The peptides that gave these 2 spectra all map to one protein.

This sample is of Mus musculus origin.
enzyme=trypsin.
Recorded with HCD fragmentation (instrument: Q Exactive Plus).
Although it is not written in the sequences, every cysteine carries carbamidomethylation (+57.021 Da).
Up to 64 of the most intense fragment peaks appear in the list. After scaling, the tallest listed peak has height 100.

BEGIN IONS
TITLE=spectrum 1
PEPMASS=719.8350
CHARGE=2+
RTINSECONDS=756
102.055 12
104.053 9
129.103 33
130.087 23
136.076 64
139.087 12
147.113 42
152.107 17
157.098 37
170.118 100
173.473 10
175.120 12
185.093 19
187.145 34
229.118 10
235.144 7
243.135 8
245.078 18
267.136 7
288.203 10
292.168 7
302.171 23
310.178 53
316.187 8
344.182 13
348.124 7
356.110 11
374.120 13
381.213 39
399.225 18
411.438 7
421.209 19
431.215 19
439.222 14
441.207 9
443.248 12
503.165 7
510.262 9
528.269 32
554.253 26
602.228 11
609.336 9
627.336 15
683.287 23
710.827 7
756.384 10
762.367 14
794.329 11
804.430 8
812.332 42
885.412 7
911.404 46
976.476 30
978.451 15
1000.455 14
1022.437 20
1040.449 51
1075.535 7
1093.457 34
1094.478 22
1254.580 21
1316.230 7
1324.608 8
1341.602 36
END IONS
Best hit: PSK(hib)EVEEDEYK (very likely, 90%)
Peaks accounted for:
147.113,y1
310.178,y2
439.222,y3
554.253,y4
683.287,y5
812.332,y6
911.404,y7
1040.449,y8
1254.580,y9
1341.602,y10
185.093,b2
399.225,b3
528.269,b4
627.336,b5
756.384,b6
885.412,b7
1000.455,b8
129.103,y1-H2O
130.087,y1-NH3
292.168,y2-H2O
421.209,y3-H2O
794.329,y6-H2O
1022.437,y8-H2O
381.213,b3-H2O
510.262,b4-H2O
609.336,b5-H2O
157.098,a2
710.827,parent-H2O++
229.118,int EV
245.078,int ED
302.171,int SK(hib)
316.187,int K(hib)E-CO
344.182,int K(hib)E
356.110,int EED-H2O
374.120,int EED
431.215,int SK(hib)E
503.165,int EEDE
102.055,imm(E)
136.076,imm(Y)

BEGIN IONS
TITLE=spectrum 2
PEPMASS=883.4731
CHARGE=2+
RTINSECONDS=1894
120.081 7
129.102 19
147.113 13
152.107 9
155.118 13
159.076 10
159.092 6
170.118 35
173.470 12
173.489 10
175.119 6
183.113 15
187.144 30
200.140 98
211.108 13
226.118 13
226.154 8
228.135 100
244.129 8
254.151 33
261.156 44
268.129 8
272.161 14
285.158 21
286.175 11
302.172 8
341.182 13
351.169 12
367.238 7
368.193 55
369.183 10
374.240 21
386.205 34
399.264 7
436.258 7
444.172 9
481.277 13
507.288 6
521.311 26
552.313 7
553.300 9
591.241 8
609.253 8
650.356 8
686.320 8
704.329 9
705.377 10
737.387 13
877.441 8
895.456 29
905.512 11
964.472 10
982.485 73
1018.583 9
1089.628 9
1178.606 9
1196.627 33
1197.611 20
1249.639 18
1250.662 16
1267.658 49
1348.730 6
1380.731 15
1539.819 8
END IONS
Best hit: NLGTIAK(hib)SGTSEFLNK (very likely, 90%)
Peaks accounted for:
147.113,y1
261.156,y2
374.240,y3
521.311,y4
650.356,y5
737.387,y6
895.456,y8
982.485,y9
1196.627,y10
1267.658,y11
1380.731,y12
228.135,b2
285.158,b3
386.205,b4
129.102,y1-H2O
244.129,y2-NH3
877.441,y8-H2O
964.472,y9-H2O
1178.606,y10-H2O
1249.639,y11-H2O
211.108,b2-NH3
268.129,b3-NH3
368.193,b4-H2O
369.183,b4-NH3
481.277,b5-H2O
552.313,b6-H2O
553.300,b6-NH3
200.140,a2
159.076,int GT
254.151,int LGT-H2O
272.161,int LGT
286.175,int AK(hib)
302.172,int K(hib)S
399.264,int IAK(hib)
120.081,imm(F)

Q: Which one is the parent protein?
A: Endoplasmin (Hsp90b1, P08113).

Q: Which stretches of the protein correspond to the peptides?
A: NLGTIAKSGTSEFLNK (162-177), PSKEVEEDEYK (346-356).

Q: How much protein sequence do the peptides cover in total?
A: 27 of the 802 residues, or 3%.